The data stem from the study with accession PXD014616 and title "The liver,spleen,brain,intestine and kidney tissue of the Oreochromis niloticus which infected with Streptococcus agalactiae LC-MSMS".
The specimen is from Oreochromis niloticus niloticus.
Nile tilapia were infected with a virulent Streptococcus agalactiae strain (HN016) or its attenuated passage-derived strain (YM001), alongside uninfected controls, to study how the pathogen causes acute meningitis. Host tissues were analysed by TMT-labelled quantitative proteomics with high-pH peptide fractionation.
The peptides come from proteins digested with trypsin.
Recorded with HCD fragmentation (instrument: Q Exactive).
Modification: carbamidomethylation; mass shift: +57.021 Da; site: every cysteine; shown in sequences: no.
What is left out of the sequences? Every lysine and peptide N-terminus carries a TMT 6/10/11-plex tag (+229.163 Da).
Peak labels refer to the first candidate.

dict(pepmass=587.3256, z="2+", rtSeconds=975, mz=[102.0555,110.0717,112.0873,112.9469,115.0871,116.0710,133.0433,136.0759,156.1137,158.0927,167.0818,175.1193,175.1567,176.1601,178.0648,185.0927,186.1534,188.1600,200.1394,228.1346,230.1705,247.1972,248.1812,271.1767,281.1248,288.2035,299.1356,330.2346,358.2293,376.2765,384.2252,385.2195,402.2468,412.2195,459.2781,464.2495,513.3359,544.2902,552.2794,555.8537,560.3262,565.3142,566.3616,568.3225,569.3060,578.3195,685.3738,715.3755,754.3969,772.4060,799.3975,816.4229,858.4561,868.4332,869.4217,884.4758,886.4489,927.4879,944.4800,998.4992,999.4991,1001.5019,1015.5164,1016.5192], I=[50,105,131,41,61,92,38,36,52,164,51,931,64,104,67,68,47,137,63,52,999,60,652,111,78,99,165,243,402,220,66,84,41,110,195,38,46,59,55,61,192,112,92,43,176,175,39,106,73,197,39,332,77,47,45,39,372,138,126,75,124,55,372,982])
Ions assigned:
175.12,y1
288.20,y2
402.25,y3
715.38,y6
816.42,y7
358.23,b1
459.28,b2
685.37,b4
772.41,b5
886.45,b6
158.09,y1-NH3
271.18,y2-NH3
385.22,y3-NH3
568.32,y5-H2O
569.31,y5-NH3
799.40,y7-NH3
754.40,b5-H2O
868.43,b6-H2O
869.42,b6-NH3
330.23,a1
560.33,a3
858.46,a6
578.32,prec-H2O 2+
167.08,int PS-H2O
185.09,int PS
200.14,int NI-CO
228.13,int NI
281.12,int PSN-H2O
299.14,int PSN
412.22,int PSNI
102.06,immonium E
112.09,immonium R-NH3
230.17,intact tag
Rank 1: QTEPSNIR
Estimated probability: 0.99
Precursor error: +1.2 ppm; Matched intensity: 59%; Source protein: Neurofilament light chain (NEFL, A0A669BDA3); Location: 137-144; Taxon: Oreochromis niloticus; Precursor neutral mass: 1172.637 Da